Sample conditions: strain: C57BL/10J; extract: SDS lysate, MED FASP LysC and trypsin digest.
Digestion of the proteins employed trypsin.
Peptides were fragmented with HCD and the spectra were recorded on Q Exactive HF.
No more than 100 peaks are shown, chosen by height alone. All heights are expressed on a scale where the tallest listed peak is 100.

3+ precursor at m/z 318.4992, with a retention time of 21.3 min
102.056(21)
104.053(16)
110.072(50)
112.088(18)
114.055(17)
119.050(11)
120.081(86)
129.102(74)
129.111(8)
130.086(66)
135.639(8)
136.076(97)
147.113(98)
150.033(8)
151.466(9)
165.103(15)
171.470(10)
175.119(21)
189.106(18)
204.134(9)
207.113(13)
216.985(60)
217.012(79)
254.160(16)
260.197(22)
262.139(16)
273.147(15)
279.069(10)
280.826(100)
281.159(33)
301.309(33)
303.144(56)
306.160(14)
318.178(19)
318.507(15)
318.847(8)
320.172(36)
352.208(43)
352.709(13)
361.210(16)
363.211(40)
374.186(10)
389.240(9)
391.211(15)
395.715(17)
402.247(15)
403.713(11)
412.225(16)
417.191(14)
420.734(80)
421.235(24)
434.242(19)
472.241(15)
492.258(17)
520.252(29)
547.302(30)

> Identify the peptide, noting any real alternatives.
YRAEACIK
Assignment confidence: secure
Next best: none

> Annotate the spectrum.
y1 +K	147.113
y2 +I	260.197
y3 +C	363.211
y4 +A	434.242
y7++ +RAE	395.715
b2 +YR	320.172
b3 +A	391.211
b4 +E	520.252
y1-H2O	129.102
y1-NH3	130.086
b2-NH3	303.144
b3-NH3	374.186
a4	492.258
imm(E)	102.056
imm(R-NH3)	112.088
imm(Y)	136.076

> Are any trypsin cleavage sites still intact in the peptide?
The peptide has 1, after R2.